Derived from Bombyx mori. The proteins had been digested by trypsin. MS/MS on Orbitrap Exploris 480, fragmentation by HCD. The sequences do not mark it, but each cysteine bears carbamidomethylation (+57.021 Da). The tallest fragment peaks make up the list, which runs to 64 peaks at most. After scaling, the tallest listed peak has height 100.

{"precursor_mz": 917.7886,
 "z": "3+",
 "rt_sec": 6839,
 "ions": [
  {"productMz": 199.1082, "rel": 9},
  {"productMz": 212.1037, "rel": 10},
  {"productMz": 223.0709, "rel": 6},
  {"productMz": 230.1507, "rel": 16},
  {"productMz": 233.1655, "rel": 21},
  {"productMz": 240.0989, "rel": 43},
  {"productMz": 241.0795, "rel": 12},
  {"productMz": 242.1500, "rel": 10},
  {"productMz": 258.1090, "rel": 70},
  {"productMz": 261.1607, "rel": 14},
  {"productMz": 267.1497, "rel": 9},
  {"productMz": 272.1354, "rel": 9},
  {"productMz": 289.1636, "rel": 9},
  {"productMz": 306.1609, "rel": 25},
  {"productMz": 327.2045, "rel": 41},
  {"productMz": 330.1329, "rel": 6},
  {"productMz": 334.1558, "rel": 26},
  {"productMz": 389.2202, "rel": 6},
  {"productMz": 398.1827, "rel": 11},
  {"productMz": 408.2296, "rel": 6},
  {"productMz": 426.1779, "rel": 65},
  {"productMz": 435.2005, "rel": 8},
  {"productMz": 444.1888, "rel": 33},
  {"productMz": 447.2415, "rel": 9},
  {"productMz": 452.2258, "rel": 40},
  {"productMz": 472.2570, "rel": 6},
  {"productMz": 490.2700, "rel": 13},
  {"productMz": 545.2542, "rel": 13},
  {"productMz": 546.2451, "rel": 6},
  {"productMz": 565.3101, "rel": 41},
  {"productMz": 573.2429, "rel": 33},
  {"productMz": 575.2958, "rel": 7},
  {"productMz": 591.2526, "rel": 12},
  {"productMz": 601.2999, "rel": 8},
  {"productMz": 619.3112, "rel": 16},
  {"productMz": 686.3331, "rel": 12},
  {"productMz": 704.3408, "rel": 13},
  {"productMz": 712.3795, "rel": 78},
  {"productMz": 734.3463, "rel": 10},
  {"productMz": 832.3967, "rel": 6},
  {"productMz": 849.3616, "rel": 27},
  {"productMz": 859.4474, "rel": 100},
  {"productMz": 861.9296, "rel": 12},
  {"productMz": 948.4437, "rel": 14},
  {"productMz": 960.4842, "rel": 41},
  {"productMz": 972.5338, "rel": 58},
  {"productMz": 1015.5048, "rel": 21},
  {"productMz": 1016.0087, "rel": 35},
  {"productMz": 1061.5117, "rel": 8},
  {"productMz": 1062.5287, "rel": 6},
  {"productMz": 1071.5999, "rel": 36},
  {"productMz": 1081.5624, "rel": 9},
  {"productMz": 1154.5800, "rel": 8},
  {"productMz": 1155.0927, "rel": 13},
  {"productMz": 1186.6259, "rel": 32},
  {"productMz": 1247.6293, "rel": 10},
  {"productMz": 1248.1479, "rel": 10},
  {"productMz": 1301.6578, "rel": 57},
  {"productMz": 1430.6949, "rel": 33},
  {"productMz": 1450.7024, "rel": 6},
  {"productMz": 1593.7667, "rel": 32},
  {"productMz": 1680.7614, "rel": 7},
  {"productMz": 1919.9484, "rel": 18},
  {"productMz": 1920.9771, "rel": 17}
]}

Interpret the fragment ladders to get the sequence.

The neutral mass is 2750.344 Da for the 3+ precursor at m/z 917.7886.

y series (read from the C-terminus; start 19.018, water plus a proton):
y2 289.1636: +270.1458 = a mass that would fit N + R
y3 452.2258: +163.0622 = Y
y4 565.3101: +113.0843 = L/I
y5 712.3795: +147.0694 = F
y6 859.4474: +147.0679 = F
y7 972.5338: +113.0864 = L/I
y8 1071.5999: +99.0661 = V
y9 1186.6259: +115.0260 = D
y10 1301.6578: +115.0319 = possibly D
y11 1430.6949: +129.0371 = E
y12 1593.7667: +163.0718 = Y
y 1919.9484: +326.1817 = residues not identified by this step
Delta mass, final y ion to intact peptide (MH+): 831.40 = residues not identified by this step

b series from the N-terminal end, starting value H+ (1.007):
b2 258.1090: +257.1017 = a mass that would fit A + W, or C(+57.02) + P, or E + Q
b3 444.1888: +186.0798 = W
b4 591.2526: +147.0638 = F
b5 704.3408: +113.0882 = L/I
b6 832.3967: +128.0559 = Q
b 1450.7024: +618.3057 = residues not identified by this step
b 1680.7614: +230.0590 = possibly D + D

Sequence with mass gaps: {257.1017}WFLQ{326.1817}YE{115.0319}DVLFFLY{270.1458}. Any L could be I.

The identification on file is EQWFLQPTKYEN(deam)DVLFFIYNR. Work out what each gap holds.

The gap of 257.1017 is EQ, calculated 257.101.
The gap of 326.1817 is PTK, calculated 326.195.
The gap of 115.0319 is N(deam), calculated 115.027.
The gap of 270.1458 is NR, calculated 270.144.
Peptide mass: 2750.338 Da (calculated).

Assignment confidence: 99%
Assigned peaks: 199.1082 -> internal-PT, 230.1507 -> internal-TK, 233.1655 -> internal-FL-28, 240.0989 -> b2-18, 241.0795 -> b2-17, 242.1500 -> internal-LQ, 258.1090 -> b2, 261.1607 -> internal-FL, 272.1354 -> y2-17, 289.1636 -> y2, 306.1609 -> internal-WF-28, 327.2045 -> internal-PTK, 330.1329 -> internal-N(deam)DV, 334.1558 -> internal-WF, 389.2202 -> internal-FLQ, 408.2296 -> internal-LFF, 426.1779 -> b3-18, 435.2005 -> y3-17, 444.1888 -> b3, 447.2415 -> internal-WFL, 452.2258 -> y3, 490.2700 -> internal-PTKY, 565.3101 -> y4, 573.2429 -> b4-18, 575.2958 -> internal-QWFL, 591.2526 -> b4, 619.3112 -> internal-PTKYE, 686.3331 -> b5-18, 704.3408 -> b5, 712.3795 -> y5, 832.3967 -> b6, 859.4474 -> y6, 960.4842 -> y15(2+), 972.5338 -> y7, 1015.5048 -> y16-18(2+), 1016.0087 -> y16-18(2+) iso1, 1071.5999 -> y8, 1154.5800 -> y18(2+), 1186.6259 -> y9, 1247.6293 -> y19(2+), 1301.6578 -> y10, 1430.6949 -> y11, 1450.7024 -> b11, 1593.7667 -> y12, 1680.7614 -> b13, 1919.9484 -> y15